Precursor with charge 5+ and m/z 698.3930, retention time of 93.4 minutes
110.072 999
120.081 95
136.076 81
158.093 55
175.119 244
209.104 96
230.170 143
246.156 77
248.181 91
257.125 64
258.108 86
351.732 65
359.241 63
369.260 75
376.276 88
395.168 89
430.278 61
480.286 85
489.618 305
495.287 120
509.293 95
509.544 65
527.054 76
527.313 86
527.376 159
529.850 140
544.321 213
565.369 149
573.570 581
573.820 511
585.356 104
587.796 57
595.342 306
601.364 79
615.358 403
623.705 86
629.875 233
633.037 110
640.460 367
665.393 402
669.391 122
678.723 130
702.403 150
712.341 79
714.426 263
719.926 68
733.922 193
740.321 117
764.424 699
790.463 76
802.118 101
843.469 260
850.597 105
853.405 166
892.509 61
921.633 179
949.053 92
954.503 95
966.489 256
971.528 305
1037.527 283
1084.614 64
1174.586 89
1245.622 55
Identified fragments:
110.072  imm(H)
120.081  imm(F)
158.093  y1-NH3
175.119  y1
209.104  AH internal
230.170  cleaved tag
246.156  y2
257.125  ANA internal
258.108  QE internal
351.732  b2 2+
359.241  y3
395.168  HAAD internal
430.278  y4
489.618  b10 3+
495.287  b5 2+
527.313  b11 3+
544.321  y5
595.342  b13 3+
601.364  b7 2+
615.358  y6
629.875  b8 2+
633.037  b14 3+
665.393  b9 2+
678.723  b15 3+
702.403  b16 3+
714.426  y7
733.922  b10 2+
764.424  b18 3+
790.463  b11 2+
802.118  b19 3+
843.469  y8
892.509  b13 2+
949.053  b14 2+
954.503  y9-NH3
971.528  y9
1084.614  y10
Possible identities:
#1 [TMT6plex]-K[TMT6plex]DTGEVLGAHIFGLHAADLIQEVANAIAR (prob. 0.98)
Mods: a TMT 6/10/11-plex tag on the N-terminus and a TMT 6/10/11-plex tag on K1
Formula: C150[13C]8H257N41[15N]2O45
Mass error: -1.9 ppm
Neutral mass: 3486.929 Da
Likely co-fragmented peptide: [TMT6plex]-ALILPIAHALISFESDR (3+, m/z 699.08): b3 527.376, b4 640.460, y6 740.321, b6 850.597, y7 853.405, b7 921.633, y8 966.489, y9 1037.527, y10 1174.586, y11 1245.622

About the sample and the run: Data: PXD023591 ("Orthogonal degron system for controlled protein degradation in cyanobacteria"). The sample originates from Synechococcus elongatus PCC 7942 = FACHB-805. Recorded for this sample: strain: PCC 7942; method: TMT labelling, nanoLC-MS/MS Q Exactive HF-X, HCD DDA; mixed conditions: uninduced, 2 h induced, 4 h induced degron system (3 replicates each). The sample was digested using trypsin.